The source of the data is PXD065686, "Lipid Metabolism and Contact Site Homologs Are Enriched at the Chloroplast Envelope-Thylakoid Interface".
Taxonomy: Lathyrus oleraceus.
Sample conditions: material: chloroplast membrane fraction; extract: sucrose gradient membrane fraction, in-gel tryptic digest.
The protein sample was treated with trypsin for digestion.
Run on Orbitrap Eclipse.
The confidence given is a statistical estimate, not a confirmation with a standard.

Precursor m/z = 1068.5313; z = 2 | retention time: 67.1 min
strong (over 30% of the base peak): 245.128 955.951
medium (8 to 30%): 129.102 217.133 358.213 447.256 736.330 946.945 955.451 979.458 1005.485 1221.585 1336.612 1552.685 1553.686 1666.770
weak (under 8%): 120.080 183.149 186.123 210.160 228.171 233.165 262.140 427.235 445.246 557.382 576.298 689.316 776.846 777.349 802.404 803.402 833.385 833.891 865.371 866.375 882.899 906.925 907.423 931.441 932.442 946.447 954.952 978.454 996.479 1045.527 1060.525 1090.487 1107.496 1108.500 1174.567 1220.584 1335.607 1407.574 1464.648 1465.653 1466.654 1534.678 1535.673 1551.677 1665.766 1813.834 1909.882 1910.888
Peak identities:
* 262.14 = y2 +DK
* 447.26 = y4 +GK
* 576.30 = y5 +E
* 736.33 = y6 +C[Carbamidomethyl]
* 865.37 = y7 +E
* 978.45 = y8 +L
* 1107.50 = y9 +E
* 1220.58 = y10 +L
* 1335.61 = y11 +D
* 1464.65 = y12 +E
* 1551.68 = y13 +S
* 954.95 = y16 2+ +PFI
* 228.17 = b2 +KV
* 129.10 = y1-H2O
* 210.16 = b2-H2O
* 120.08 = F immonium
* 866.38 = y7 isotope
First choice: KVPFISEDLELEC[Carbamidomethyl]EGKDK
Conf.: fairly confident
PTMs: carbamidomethylation on C13 | Elemental formula: C93H150N22O33S | Calculated mass: 2135.0456 Da | Mass error: +1.1 ppm | Bond coverage: 12 of 17 | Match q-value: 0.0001 | Species: Pisum sativum | Precursor neutral mass: 2135.048 Da